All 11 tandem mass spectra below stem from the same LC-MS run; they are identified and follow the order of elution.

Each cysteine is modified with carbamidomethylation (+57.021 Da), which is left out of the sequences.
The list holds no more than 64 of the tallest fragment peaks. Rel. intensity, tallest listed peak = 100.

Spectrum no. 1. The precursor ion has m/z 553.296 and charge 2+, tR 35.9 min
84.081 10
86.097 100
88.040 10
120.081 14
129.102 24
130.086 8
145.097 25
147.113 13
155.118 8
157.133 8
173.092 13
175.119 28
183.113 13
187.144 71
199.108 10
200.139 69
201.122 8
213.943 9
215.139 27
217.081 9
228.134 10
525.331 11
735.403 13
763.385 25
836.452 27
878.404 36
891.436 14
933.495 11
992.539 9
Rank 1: TAPTAAEVFAK
Confidence: fairly confident, 90%
Chemical formula: C50H80N12O16
Identified fragments: imm(K-NH3) = 84.081; imm(F) = 120.081; y1-H2O+ = 129.102; y1-NH3+ = 130.086; a2+ = 145.097; y1+ = 147.113; b2+ = 173.092; y2-H2O+ = 200.139; y2-NH3+ = 201.122; y7+ = 735.403; y8+ = 836.452; y9+ = 933.495

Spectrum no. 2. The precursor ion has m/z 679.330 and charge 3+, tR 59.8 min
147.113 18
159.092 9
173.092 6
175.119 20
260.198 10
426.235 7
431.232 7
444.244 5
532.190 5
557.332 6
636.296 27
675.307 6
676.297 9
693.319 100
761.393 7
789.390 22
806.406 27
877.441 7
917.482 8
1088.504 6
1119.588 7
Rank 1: TGITAITADDEAALGGTSSER
Confidence: fairly confident, 90%
Chemical formula: C82H138N24O36
Identified fragments: TA internal = 173.092; y1+ = 175.119; b5-H2O+ = 426.235; b5+ = 444.244; b6+ = 557.332; y6+ = 636.296; y7-H2O+ = 675.307; y7-NH3+ = 676.297; y7+ = 693.319; y8+ = 806.406; y9+ = 877.441; b11+ = 1088.504

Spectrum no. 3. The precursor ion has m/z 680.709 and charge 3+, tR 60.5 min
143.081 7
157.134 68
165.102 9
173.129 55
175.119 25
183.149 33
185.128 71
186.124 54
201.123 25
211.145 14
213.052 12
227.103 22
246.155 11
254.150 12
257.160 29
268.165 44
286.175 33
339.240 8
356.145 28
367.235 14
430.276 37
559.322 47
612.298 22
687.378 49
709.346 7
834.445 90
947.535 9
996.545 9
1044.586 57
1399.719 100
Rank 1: LATVAGKPEEPIFQEALAR
Confidence: confident, 99%
Chemical formula: C92H150N24O28
Identified fragments: a2+ = 157.134; TV-CO internal = 173.129; y1+ = 175.119; PI-CO internal = 183.149; b2+ = 185.128; GK internal = 186.124; TV internal = 201.123; PI internal = 211.145; PE internal = 227.103; y2+ = 246.155; AGK internal = 257.160; b3-H2O+ = 268.165; b3+ = 286.175; PEE internal = 356.145; b4-H2O+ = 367.235; y4+ = 430.276; y5+ = 559.322; y6+ = 687.378; y7+ = 834.445; y8+ = 947.535; b10+ = 996.545; y9+ = 1044.586; y12+ = 1399.719

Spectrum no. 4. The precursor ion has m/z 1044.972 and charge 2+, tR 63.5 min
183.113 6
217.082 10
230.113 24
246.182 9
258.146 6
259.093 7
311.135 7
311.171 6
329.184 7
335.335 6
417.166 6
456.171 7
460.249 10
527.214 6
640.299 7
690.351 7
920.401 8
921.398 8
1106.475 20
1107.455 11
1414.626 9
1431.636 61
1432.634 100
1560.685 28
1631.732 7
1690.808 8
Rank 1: LSEEAGAPDLWDDTENAQK
Confidence: fairly confident, 90%
Chemical formula: C88H133N23O36
Identified fragments: b2-H2O+ = 183.113; y2-NH3+ = 258.146; y3-NH3+ = 329.184; y4+ = 460.249; b7-H2O+ = 640.299; y6+ = 690.351; y8+ = 920.401; y8+ iso1 = 921.398; y9+ = 1106.475; y12-NH3+ = 1414.626; y12+ = 1431.636; y12+ iso1 = 1432.634

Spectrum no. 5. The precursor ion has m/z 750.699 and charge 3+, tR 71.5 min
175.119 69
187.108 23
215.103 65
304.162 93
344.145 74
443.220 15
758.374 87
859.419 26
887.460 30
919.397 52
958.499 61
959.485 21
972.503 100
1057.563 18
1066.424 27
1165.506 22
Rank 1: M[+15.9949]THQYELM[+15.9949]VILTPEIDER
Confidence: fairly confident, 90%
Chemical formula: C97H156N24O33S2
Identified fragments: y1+ = 175.119; y2+ = 304.162; y6+ = 758.374; y7+ = 859.419; b7+ = 919.397; y8+ = 972.503; b8+ = 1066.424; b9+ = 1165.506

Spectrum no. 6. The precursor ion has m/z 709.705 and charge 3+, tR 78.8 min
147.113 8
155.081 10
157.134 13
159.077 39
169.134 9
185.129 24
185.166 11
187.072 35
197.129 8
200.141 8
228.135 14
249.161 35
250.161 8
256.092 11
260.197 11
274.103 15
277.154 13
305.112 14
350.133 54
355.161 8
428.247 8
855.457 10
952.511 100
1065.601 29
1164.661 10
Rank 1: GEYLGDTVQVIPHITDEIK
Confidence: fairly confident, 90%
Chemical formula: C95H151N23O32
Identified fragments: y1+ = 147.113; a2+ = 159.077; b2+ = 187.072; VQ-CO internal = 200.141; VQ internal = 228.135; YL-CO internal = 249.161; GDT-H2O internal = 256.092; y2+ = 260.197; GDT internal = 274.103; YL internal = 277.154; b3+ = 350.133; TVQV internal = 428.247; y7+ = 855.457; y8+ = 952.511; y9+ = 1065.601; y10+ = 1164.661

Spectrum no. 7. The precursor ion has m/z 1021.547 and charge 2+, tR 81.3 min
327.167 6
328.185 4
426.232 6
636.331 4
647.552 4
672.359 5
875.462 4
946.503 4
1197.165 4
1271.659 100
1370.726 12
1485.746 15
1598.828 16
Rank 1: AATTVLDVPVEAGESLGTGVR
Confidence: fairly confident, 90%
Chemical formula: C87H148N24O32
Identified fragments: b4-H2O+ = 327.167; VLD internal = 328.185; b5-H2O+ = 426.232; y13++ = 636.331; b7+ = 672.359; y9+ = 875.462; y10+ = 946.503; y13+ = 1271.659; y14+ = 1370.726; y15+ = 1485.746; y16+ = 1598.828

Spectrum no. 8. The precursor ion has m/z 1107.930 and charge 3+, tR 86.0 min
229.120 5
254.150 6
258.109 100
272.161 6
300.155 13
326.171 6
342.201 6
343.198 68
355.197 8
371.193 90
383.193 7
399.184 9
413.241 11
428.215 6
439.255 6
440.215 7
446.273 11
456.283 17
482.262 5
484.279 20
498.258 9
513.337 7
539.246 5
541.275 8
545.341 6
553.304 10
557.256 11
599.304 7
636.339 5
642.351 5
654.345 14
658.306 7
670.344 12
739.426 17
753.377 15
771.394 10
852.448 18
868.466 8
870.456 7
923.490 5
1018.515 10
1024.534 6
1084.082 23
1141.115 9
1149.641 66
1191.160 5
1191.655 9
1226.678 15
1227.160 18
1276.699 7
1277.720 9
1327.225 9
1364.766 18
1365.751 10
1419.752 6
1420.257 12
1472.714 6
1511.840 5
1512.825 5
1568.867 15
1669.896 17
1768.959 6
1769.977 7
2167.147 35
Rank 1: AADIIGETVATIPATEVTGFSKPALEGHVGTLR
Confidence: confident, 99%
Chemical formula: C147H241N39O48
Identified fragments: DI internal = 229.120; TVA-H2O internal = 254.150; b3+ = 258.109; TVA internal = 272.161; ADI internal = 300.155; DII internal = 342.201; a4+ = 343.198; b4+ = 371.193; ADII internal = 413.241; y4+ = 446.273; a5+ = 456.283; b5+ = 484.279; PATEV internal = 498.258; y5+ = 545.341; PATEVT internal = 599.304; a7+ = 642.351; b7+ = 670.344; y7+ = 739.426; b8-H2O+ = 753.377; b8+ = 771.394; b9-H2O+ = 852.448; y8+ = 868.466; b9+ = 870.456; b10-H2O+ = 923.490; b11-H2O+ = 1024.534; y21++ = 1084.082; y11+ = 1149.641; y23++ = 1191.160; y23++ iso1 = 1191.655; y24++ = 1226.678; y12+ = 1277.720; y13+ = 1364.766; y28++ = 1419.752; y28++ iso1 = 1420.257; y14+ = 1511.840; y15+ = 1568.867; y16+ = 1669.896; y17+ = 1768.959; y17+ iso1 = 1769.977; y21+ = 2167.147

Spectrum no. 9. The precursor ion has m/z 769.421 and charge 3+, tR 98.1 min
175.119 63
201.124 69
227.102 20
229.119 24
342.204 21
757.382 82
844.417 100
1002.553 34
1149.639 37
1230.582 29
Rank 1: DLLVEHPVVFLTVSPEAVADR
Confidence: fairly confident, 90%
Chemical formula: C105H168N26O32
Identified fragments: y1+ = 175.119; a2+ = 201.124; PE internal = 227.102; b2+ = 229.119; b3+ = 342.204; y7+ = 757.382; y8+ = 844.417; b9+ = 1002.553; b10+ = 1149.639

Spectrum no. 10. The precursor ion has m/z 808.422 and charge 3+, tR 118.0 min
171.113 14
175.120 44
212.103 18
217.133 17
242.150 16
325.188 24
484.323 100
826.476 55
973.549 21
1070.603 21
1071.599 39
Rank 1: GLAADPNILLMDEPFGAVDPIVR
Confidence: fairly confident, 90%
Chemical formula: C109H175N27O33S
Identified fragments: b2+ = 171.113; y1+ = 175.120; PN internal = 212.103; b3+ = 242.150; PNI internal = 325.188; y4+ = 484.323; y8+ = 826.476; y9+ = 973.549; y10+ = 1070.603

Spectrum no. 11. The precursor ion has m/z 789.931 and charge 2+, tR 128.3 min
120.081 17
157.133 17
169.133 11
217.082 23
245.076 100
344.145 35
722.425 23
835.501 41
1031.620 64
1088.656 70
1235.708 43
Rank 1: DEVFGPVLSVLTFR
Confidence: fairly confident, 90%
Chemical formula: C74H115N17O21
Identified fragments: imm(F) = 120.081; a2+ = 217.082; b2+ = 245.076; b3+ = 344.145; y6+ = 722.425; y7+ = 835.501; y9+ = 1031.620; y10+ = 1088.656; y11+ = 1235.708

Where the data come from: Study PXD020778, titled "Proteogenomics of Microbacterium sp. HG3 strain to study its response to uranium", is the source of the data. Sample from Microbacterium sp. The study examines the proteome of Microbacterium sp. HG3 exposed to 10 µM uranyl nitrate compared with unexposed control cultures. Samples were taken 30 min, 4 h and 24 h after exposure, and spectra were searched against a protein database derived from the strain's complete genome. Experimental condition: strain: HG3. Cleavage enzyme: trypsin. For these measurements the instrument was Q Exactive HF.